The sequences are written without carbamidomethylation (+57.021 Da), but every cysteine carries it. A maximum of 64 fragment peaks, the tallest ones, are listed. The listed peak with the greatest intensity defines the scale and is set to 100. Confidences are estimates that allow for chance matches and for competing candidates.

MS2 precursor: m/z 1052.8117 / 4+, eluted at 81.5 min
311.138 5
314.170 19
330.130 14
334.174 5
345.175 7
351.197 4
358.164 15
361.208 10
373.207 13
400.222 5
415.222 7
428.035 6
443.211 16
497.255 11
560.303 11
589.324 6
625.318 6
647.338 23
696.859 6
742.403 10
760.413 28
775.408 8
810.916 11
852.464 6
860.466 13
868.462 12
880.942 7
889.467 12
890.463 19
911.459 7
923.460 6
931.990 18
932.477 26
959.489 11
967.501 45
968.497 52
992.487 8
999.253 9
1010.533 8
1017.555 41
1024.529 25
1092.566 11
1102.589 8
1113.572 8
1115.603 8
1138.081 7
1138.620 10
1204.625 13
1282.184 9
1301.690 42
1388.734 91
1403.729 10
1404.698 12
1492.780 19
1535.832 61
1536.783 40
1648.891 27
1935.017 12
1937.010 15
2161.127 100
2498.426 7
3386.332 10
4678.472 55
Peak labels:
361.208,y3
560.303,y5
647.338,y6
760.413,y7
889.467,y8
1017.555,y9
1301.690,y12
1388.734,y13
1648.891,y15
860.466,y16++
1935.017,y18
868.462,y24+++
314.170,b3
443.211,b4
1492.780,b14
931.990,b17++
967.501,b18++
2161.127,b20
742.403,y7-H2O
959.489,y18-NH3++
625.318,b6-H2O
1403.729,b13-H2O
1404.698,b13-NH3
923.460,b17-NH3++
330.130,internal AEE
400.222,internal ISQA
Hits:
- LAEEVTSLVHGREALEQAINISQALFSGNIKELSAQDVK (98%)
Formula: C183H303N51O62; Calculated mass: 4207.2125 Da; Explained intensity: 53%; Bond coverage: 18 of 38; Neutral mass: 4207.218 Da; Stretches of unproven order: L1-E3, V5-A14, E16-Q17, I19-N20, S22-Q23, L25-F26, G28-I30, A35-Q36, D37-K39

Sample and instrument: Conditions of this sample: organism: Bacillus sp. The proteins had been digested by trypsin.